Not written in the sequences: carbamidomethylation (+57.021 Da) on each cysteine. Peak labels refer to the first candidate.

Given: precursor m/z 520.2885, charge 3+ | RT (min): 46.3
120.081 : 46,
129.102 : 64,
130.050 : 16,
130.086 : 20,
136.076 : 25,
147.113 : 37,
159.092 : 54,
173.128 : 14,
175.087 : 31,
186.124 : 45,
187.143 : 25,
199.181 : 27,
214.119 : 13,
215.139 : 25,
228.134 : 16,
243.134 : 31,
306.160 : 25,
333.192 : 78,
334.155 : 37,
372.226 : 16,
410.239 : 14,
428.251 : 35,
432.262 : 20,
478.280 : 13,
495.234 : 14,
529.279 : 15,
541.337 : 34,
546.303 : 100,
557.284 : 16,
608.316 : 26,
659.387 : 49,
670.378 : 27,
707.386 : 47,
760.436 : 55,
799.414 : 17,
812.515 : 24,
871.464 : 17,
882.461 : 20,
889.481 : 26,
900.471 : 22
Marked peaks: 147.113 [y1], 333.192 [y2], 432.262 [y3], 546.303 [y4], 659.387 [y5], 760.436 [y6], 889.481 [y7], 186.124 [b2], 428.251 [b4], 541.337 [b5], 670.378 [b6], 799.414 [b7], 900.471 [b8], 129.102 [y1-H2O], 130.086 [y1-NH3], 529.279 [y4-NH3], 871.464 [y7-H2O], 410.239 [b4-H2O], 882.461 [b8-H2O], 187.143 [internal TI-CO], 214.119 [internal NV], 215.139 [internal TI], 228.134 [internal IN], 243.134 [internal LE], 159.092 [imm(W)]
Sequences that fit:
1) GKLELEETINVWK, secure
Modified residues: none; Theoretical neutral mass: 1557.8403 Da; Mass error: +2.2 ppm; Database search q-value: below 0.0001; Observed mass: 1557.844 Da

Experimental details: The biological material was derived from Scophthalmus maximus. The sample: material: liver lipid droplets; time: 48 hours post-injection; treatment: PBS injection (control). Protease for the digest: trypsin. Instrument = Q Exactive HF; fragmentation = HCD.